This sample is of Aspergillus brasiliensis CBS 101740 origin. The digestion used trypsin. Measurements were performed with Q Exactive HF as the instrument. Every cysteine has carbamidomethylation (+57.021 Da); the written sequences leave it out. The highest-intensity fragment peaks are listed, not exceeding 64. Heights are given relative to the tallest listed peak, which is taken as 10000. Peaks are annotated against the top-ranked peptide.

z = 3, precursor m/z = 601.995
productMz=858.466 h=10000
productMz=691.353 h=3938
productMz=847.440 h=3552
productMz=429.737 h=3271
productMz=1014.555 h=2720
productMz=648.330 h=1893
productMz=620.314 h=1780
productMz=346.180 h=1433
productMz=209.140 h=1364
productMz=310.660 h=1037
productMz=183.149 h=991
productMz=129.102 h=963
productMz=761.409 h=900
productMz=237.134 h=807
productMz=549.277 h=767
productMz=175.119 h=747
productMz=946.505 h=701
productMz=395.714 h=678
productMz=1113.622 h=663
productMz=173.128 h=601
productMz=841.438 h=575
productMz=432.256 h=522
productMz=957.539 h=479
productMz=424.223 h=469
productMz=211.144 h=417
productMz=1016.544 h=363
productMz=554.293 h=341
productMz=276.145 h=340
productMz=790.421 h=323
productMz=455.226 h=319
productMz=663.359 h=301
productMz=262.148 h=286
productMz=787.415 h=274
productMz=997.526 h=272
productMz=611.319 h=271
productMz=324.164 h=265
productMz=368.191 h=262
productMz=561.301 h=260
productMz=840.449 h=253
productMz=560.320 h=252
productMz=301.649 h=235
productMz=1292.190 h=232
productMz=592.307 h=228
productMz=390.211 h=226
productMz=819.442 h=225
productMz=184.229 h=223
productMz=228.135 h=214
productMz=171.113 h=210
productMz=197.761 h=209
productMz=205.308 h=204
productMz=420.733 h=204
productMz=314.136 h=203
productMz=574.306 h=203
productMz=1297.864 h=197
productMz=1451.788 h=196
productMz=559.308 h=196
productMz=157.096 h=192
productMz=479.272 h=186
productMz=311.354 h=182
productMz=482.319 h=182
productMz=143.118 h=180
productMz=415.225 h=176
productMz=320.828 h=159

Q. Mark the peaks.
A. y1 175.119; y3 432.256; y4 561.301; y5 648.330; y6 761.409; y7 858.466; y7++ 429.737; y8 957.539; y8++ 479.272; y9 1014.555; y10 1113.622; b2 237.134; b3 324.164; b6 549.277; b7 620.314; b7++ 310.660; b8 691.353; b8++ 346.180; b9 790.421; b9++ 395.714; b10 847.440; b10++ 424.223; b11 946.505; y3-NH3 415.225; y7-H2O 840.449; y7-NH3 841.438; y7-H2O++ 420.733; y9-NH3 997.526; a2 209.140; a8 663.359; a10 819.442; internal VG-CO 129.102; internal AV-CO 143.118; internal VG 157.096; internal AV 171.113; internal PL-CO 183.149; internal PL 211.144; internal AVG 228.135; internal PAGAA 368.191

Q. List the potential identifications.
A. HVSPAGAAVGVPLSEKER
Probability correct: 0.99

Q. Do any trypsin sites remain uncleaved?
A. 1, on the C-terminal side of K16.

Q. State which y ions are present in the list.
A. y1, y3, y4, y5, y6, y7, y8, y9 and y10.

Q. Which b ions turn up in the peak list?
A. b2, b3, b6, b7, b8, b9, b10 and b11.